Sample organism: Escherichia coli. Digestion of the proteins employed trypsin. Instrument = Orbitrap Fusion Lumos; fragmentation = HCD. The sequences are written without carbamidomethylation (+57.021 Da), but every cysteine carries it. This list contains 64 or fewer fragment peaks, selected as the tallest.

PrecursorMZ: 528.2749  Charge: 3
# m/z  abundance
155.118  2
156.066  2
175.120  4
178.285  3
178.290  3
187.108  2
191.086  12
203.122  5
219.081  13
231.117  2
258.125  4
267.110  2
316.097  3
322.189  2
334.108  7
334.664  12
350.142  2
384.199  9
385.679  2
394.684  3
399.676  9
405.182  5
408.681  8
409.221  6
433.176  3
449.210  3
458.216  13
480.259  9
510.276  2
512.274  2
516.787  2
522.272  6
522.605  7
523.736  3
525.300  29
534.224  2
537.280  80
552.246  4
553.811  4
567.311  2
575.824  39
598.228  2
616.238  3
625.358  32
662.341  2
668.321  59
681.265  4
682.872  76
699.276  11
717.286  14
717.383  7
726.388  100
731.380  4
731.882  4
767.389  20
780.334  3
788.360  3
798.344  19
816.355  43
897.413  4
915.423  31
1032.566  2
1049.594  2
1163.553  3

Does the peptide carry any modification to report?
Modifications to report: none.

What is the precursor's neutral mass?
Neutral mass: 1581.803 Da; formula: (m/z − 1.00728) × 3.

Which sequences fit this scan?
* MSDVTPIYFRPTR 99%

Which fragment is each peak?
y1 175.120
y8 1049.594
y8 2+ 525.300
y9 2+ 575.824
y10 2+ 625.358
y11 2+ 682.872
y12 2+ 726.388
b2 219.081
b3 334.108
b4 433.176
b5 534.224
y8-NH3 1032.566
y8-NH3 2+ 516.787
y9-NH3 2+ 567.311
y12-H2O 2+ 717.383
b3-H2O 316.097
a2 191.086
a4 405.182
precursor-H2O 3+ 522.272
precursor-H2O 3+ isotope 522.605